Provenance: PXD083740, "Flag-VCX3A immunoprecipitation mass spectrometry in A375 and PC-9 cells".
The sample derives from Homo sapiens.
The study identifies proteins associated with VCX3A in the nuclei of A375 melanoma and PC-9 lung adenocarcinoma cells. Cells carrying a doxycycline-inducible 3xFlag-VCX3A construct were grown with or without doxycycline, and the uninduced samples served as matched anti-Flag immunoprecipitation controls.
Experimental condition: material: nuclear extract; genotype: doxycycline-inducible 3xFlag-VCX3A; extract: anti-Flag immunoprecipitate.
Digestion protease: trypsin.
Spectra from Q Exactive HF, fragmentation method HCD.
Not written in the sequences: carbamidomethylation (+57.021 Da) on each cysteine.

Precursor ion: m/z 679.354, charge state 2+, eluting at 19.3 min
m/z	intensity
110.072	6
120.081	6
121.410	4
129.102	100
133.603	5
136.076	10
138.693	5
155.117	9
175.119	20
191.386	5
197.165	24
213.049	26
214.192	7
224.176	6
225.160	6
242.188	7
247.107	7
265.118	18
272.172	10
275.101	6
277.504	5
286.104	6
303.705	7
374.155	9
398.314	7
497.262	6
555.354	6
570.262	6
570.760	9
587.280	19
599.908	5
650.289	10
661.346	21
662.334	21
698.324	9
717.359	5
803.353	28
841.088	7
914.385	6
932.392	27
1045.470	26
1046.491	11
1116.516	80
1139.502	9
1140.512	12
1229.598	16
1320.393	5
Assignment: KIALESEGRPEE
Posterior probability: 0.99
Formula: C57H96N16O22
Theoretical neutral mass: 1356.6885 Da
Protein match: Sequestosome-1 (SQSTM1, Q13501)
Position in protein: 313-324
Organism: Homo sapiens
Order taken from the database: S6-E7, G8-R9, P10-E12
Identified fragments:
1116.516 → y10
803.353 → y7
932.392 → y8
1045.470 → y9
587.280 → y5
1229.598 → y11
374.155 → y3
242.188 → b2
214.192 → a2
225.160 → b2-NH3
555.354 → b5
914.385 → y8-H2O
570.262 → y5-NH3
224.176 → b2-H2O